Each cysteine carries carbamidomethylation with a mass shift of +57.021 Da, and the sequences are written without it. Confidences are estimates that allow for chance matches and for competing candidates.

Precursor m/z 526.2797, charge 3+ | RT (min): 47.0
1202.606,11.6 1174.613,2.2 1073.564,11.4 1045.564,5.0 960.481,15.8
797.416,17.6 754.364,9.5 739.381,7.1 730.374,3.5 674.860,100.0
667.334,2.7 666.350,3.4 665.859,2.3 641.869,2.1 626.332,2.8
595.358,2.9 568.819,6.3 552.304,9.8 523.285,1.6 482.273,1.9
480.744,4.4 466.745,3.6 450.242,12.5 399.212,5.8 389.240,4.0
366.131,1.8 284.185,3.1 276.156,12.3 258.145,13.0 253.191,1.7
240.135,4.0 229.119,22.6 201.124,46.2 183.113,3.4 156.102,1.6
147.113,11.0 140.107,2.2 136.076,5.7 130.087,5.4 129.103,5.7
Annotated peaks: y1-H2O = 129.103, y1-NH3 = 130.087, imm Y = 136.076, y1 = 147.113, a2 = 201.124, b2 = 229.119, y2-H2O = 258.145, y2 = 276.156, internal SDY = 366.131, y3 = 389.240, y11^3 = 450.242, internal PDRL = 482.273, y4 = 552.304, y9^2 = 568.819, internal PDRLL = 595.358, y10^2 = 626.332, y11-H2O^2 = 665.859, y11-NH3^2 = 666.350, y5 = 667.334, y11^2 = 674.860, y12-H2O^2 = 730.374, y12^2 = 739.381, y6 = 754.364
Top hit: VEPDRLLSDYIEK
P(correct): 0.99
Molecular formula: C70H113N17O24 | Error: +1.8 ppm | Neutral mass: 1575.817 Da

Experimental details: Taxonomy: Homo sapiens. Peptides were generated by digestion with trypsin. Fragmentation = HCD.